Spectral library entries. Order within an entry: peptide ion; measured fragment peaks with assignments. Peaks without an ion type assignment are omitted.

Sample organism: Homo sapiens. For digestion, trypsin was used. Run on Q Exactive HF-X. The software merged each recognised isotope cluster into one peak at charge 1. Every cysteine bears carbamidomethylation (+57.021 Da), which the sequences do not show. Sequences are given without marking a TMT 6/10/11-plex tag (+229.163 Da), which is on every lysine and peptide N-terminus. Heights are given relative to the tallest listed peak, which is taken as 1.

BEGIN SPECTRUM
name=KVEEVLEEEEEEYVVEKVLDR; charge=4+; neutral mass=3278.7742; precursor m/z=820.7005
102.055;0.19 (imm(E))
112.087;0.04 (imm(R-NH3))
136.076;0.34 (imm(Y))
158.093;0.05 (y1-NH3)
175.120;0.34 (y1)
201.124;0.05 (VE-CO internal)
215.140;0.05 (LE-CO internal)
229.119;0.05 (VE internal)
230.171;1.00 (intact tag)
231.098;0.06 (EE-CO internal)
241.083;0.12 (EE-H2O internal)
243.135;0.05 (LE internal)
259.093;0.16 (EE internal)
370.125;0.05 (EEE-H2O internal)
388.136;0.05 (EEE internal)
487.309;0.04 (EK internal)
559.435;0.06 (a1)
587.430;0.09 (b1)
658.504;0.07 (a2)
787.547;0.06 (a3)
815.542;0.17 (b3)
859.560;0.05 (y5)
916.589;0.22 (a4)
944.584;0.51 (b4)
1015.658;0.13 (a5)
1043.653;0.33 (b5)
1087.670;0.05 (y7)
1156.739;0.20 (b6)
1186.738;0.04 (y8)
1285.780;0.20 (b7)
1349.803;0.06 (y9)
1414.824;0.16 (b8)
1543.866;0.11 (b9)
1672.912;0.07 (b10)
1801.958;0.04 (b11)
END SPECTRUM
Assignment confidence: 99%